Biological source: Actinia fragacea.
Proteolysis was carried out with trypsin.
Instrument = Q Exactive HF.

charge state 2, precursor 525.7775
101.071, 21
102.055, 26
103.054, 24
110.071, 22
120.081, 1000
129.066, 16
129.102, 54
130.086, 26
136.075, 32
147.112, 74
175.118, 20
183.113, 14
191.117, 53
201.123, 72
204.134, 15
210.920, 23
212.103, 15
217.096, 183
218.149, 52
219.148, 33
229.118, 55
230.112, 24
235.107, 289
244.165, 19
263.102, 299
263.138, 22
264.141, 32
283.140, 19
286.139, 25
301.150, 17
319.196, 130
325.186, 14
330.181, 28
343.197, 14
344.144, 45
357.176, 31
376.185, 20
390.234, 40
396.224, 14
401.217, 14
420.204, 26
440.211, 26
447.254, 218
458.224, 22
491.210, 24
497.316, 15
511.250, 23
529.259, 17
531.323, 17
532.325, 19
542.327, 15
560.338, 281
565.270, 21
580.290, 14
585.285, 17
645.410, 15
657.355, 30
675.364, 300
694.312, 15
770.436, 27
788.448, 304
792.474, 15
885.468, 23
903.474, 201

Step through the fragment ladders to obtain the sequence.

At charge 2+, a precursor m/z of 525.7775 gives a neutral mass of 1049.540 Da.

Series: y; read from: C-terminus; start: water plus a proton (19.018):
y1 147.112: +128.094 = K
y2 218.149: +71.037 = A
y3 319.196: +101.047 = T
y4 390.234: +71.038 = A
y5 447.254: +57.020 = G
y6 560.338: +113.084 = L/I
y7 675.364: +115.026 = D
y8 788.448: +113.084 = L/I
y9 903.474: +115.026 = D
From the last y ion to the whole peptide (MH+): 147.07 = F

We read the b series from the N-terminus, starting from a proton (1.007):
b2 263.102: +262.095 = a mass that would fit D + F, or M + M
b3 376.185: +113.083 = L/I
b4 491.210: +115.025 = D

The matching peptide is FDLDLGATAK; 1049.539 Da is its calculated mass. The mass differences alone cannot distinguish L from I.

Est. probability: 99%
Annotated peaks: {"y1 +K": 147.112, "y2 +A": 218.149, "y3 +T": 319.196, "y4 +A": 390.234, "y5 +G": 447.254, "y6 +L": 560.338, "y7 +D": 675.364, "y8 +L": 788.448, "y9 +D": 903.474, "b2 +FD": 263.102, "b3 +L": 376.185, "b4 +D": 491.210, "y1-18": 129.102, "y1-17": 130.086, "y2-17": 201.123, "y6-18": 542.327, "y7-18": 657.355, "y8-18": 770.436, "y9-18": 885.468, "a2": 235.107, "internal GA-28": 101.071, "internal GA": 129.066, "internal GAT-18": 212.103, "internal DL": 229.118, "internal GAT": 230.112, "internal DLG": 286.139, "internal GATA": 301.150, "internal LGAT": 343.197, "internal DLD": 344.144, "internal DLGA": 357.176, "immonium F": 120.081}